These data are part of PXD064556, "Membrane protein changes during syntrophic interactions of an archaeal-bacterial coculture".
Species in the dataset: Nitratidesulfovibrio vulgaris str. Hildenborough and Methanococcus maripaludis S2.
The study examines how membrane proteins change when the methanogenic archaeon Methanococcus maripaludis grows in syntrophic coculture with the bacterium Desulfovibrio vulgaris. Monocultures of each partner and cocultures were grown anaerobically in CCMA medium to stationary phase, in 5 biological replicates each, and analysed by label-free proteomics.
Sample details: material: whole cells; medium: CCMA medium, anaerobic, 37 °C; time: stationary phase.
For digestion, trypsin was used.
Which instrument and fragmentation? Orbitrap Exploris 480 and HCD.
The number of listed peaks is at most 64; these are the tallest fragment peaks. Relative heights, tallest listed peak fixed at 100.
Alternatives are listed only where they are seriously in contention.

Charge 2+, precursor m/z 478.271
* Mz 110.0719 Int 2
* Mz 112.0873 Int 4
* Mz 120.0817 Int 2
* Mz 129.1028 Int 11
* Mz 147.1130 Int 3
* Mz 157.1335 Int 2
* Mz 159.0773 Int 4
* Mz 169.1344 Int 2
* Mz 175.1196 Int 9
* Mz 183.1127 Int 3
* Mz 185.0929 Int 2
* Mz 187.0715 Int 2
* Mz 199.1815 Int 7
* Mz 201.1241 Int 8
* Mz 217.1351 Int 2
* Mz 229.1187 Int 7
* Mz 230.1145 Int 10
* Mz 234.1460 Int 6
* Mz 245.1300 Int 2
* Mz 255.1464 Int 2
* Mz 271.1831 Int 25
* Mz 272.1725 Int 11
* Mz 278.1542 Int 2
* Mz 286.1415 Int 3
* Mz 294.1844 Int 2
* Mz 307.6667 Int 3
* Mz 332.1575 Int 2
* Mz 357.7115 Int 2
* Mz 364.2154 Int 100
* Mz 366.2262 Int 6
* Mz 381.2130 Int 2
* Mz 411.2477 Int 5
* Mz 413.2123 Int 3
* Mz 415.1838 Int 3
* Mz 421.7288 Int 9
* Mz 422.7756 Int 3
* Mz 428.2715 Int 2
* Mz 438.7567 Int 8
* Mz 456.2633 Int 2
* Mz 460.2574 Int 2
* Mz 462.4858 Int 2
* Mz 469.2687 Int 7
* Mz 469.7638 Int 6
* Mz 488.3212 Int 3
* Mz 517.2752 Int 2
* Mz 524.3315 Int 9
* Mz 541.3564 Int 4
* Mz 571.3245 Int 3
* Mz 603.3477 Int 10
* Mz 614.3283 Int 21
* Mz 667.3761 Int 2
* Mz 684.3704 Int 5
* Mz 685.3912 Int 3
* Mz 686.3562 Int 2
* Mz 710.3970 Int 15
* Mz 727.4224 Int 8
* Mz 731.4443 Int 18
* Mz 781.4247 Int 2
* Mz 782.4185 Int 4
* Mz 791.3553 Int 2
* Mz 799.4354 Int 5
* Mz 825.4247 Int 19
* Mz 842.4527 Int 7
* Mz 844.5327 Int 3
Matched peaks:
- y1, 175.1196
- y2, 272.1725
- y3, 428.2715
- y4, 541.3564
- y4 2+, 271.1831
- y6, 727.4224
- y6 2+, 364.2154
- y7, 842.4527
- y7 2+, 421.7288
- b2, 229.1187
- b3, 286.1415
- b4, 415.1838
- b6, 684.3704
- b7, 781.4247
- y2-NH3, 255.1464
- y3-NH3, 411.2477
- y4-NH3, 524.3315
- y6-NH3, 710.3970
- y7-NH3, 825.4247
- y7-NH3 2+, 413.2123
- a2, 201.1241
- precursor-H2O 2+, 469.2687
- internal GE-CO, 159.0773
- internal GE, 187.0715
- imm(R-NH3), 112.0873
Candidates:
- LDGEIRPR (0.99)
PTMs: none
Bond coverage: 7 of 7
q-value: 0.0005
Protein's organism: Nitratidesulfovibrio vulgaris
Peptide ends: one end was not made by the enzyme
Residues whose order the peaks leave open: none